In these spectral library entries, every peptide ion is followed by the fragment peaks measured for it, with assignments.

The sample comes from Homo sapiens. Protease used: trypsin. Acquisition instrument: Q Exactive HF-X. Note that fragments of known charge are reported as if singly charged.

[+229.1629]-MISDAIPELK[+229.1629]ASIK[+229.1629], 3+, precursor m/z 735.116
110.071 9
120.081 6
136.076 24
147.113 3
155.126 3
156.124 3
158.137 3
159.092 5
173.150 8
175.119 12
175.157 3
176.160 6
186.153 6
188.160 7
227.103 4 int PE
229.167 3
230.171 100 cleaved tag
274.104 4 int SDA
310.177 3
313.244 3
316.151 3 int ISD
317.203 4
333.217 13 a1
361.212 27 b1
376.277 21 y1
387.188 4 int ISDA
393.234 3
416.271 5
446.301 4 a2
474.296 12 b2
489.361 5 y2
504.261 3
561.329 4 b3
565.319 6
576.393 11 y3
614.371 5
636.358 8
647.431 14 y4
676.356 39 b4
697.447 4 int PELK[+229.1629]
718.363 5
747.393 34 b5
749.441 6
764.500 3 y10²⁺
768.485 4 int PELK[+229.1629]A
832.482 5 a6
860.478 21 b6
1004.689 7 y5
1086.574 3 b8
1117.773 13 y6
1185.742 8
1188.751 16
1270.794 4
1343.870 58 y8
1556.918 6 b10
1627.952 3 b11
1714.984 4 b12
1730.052 5 y12
1843.139 4 y13
2046.220 19
2049.228 11
2203.340 61 precursor
2387.386 3
2514.446 3
Assignment confidence: 99%